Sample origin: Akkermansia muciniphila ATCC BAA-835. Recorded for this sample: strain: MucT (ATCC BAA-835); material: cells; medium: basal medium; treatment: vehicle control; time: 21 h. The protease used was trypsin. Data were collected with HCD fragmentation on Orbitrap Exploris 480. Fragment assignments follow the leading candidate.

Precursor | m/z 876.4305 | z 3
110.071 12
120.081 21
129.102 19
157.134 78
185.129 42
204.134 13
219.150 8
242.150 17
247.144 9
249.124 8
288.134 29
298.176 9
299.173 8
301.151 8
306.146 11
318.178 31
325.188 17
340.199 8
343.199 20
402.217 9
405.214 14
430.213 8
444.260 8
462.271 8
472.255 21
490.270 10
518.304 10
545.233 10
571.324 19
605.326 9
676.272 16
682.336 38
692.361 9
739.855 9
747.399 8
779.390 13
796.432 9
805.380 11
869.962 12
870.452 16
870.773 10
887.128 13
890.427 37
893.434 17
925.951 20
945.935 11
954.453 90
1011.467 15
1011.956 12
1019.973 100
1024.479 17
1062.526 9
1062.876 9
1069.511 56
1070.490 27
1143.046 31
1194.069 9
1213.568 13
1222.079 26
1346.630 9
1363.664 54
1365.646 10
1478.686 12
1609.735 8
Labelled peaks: 120.081: immonium F, 129.102: y1-H2O, 157.134: a2, 185.129: b2, 204.134: y2, 219.150: int FV-CO, 242.150: b3, 247.144: int FV, 249.124: int TF, 288.134: int GTF-H2O, 299.173: int GAGL, 301.151: y3-NH3, 306.146: int GTF, 318.178: y3, 325.188: b4-H2O, 340.199: int PNK, 343.199: b4, 405.214: int GTFV, 462.271: a5, 472.255: b5-H2O, 490.270: b5, 571.324: b6-H2O, 605.326: y6, 682.336: y13++, 692.361: y7, 739.855: y14++, 779.390: y8, 805.380: y15++, 890.427: y17++, 893.434: y9, 925.951: y18++, 945.935: y19-NH3++, 954.453: y19++, 1011.467: y20-NH3++, 1019.973: y20++, 1024.479: y10, 1069.511: y21++, 1143.046: y22++, 1213.568: y24-NH3++, 1222.079: y24++, 1346.630: y13-NH3, 1363.664: y13, 1478.686: y14, 1609.735: y15
Proposed sequence: ALGTFVMGAGLMDPNKMNSSSSLNGK 99%
Mass error: +5.5 ppm | Bond coverage: 18 of 25 | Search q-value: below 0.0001 | Taxon: Akkermansia muciniphila | Stretches of unproven order: A1-L2, G10-L11, P14-K16, S21-L23, G25-K26